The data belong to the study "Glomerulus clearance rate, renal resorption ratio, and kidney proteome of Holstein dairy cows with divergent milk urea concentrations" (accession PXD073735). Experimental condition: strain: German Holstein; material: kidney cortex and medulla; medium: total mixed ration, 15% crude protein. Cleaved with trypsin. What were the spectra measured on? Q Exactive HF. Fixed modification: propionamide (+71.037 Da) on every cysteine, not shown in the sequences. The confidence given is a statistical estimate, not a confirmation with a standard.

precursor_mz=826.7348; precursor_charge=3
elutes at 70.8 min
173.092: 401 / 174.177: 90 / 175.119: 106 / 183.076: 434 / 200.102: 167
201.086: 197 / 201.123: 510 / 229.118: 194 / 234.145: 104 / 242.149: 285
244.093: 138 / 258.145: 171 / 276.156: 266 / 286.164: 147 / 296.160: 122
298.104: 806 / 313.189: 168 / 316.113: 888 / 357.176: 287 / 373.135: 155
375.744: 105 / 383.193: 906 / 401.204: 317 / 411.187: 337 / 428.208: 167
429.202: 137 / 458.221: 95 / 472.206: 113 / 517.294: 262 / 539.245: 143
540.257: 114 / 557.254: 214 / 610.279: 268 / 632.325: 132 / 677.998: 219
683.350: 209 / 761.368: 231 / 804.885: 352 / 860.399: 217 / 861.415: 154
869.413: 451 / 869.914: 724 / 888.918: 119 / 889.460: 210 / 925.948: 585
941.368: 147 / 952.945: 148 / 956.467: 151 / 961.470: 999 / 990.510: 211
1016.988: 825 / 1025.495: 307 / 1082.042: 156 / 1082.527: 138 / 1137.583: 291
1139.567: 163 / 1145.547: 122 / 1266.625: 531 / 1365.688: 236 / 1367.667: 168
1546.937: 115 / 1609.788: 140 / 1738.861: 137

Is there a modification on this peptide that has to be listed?
No, none to report.

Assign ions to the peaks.
y16(2+) = 961.470, b3 = 316.113, y17-NH3(2+) = 1016.988, b3-H2O = 298.104, y14(2+) isotope = 869.914, y15(2+) = 925.948, y10 = 1266.625, DI-CO internal = 201.123, y14(2+) = 869.413, b2-H2O = 183.076, a2 = 173.092, y13(2+) = 804.885, b4-H2O = 411.187, a4 = 401.204, y17(2+) = 1025.495, y9 = 1137.583, DIQ internal = 357.176, IQ internal = 242.149, b6-H2O = 610.279, y2 = 276.156, y4 = 517.294, y11 = 1365.688, y6 = 761.368, y14-H2O(2+) = 860.399, b5 = 557.254, y8 = 990.510, y7 = 889.460, y11(2+) = 683.350, b2 = 201.086, DI internal = 229.118, y2-H2O = 258.145, IQA internal = 313.189, QA internal = 200.102, y19(2+) = 1139.567, y18(2+) = 1082.042, ENE internal = 373.135, y16-NH3(2+) = 952.945, b5-H2O = 539.245, EN internal = 244.093, b4 = 429.202, y5 = 632.325, ENEV internal = 472.206

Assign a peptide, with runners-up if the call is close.
EADIQAIENEVEFTKEDIQEK, probability 99%

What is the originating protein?
non-specific serine/threonine protein kinase (SLK, G3X696), residues 511 to 531.

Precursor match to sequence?
theoretical_mz=826.7343; error=+0.7 ppm.

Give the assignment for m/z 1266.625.
Ion: y10. m/z: 1266.625. Corresponds to the last 10 residues (EFTKEDIQEK), charge 1+.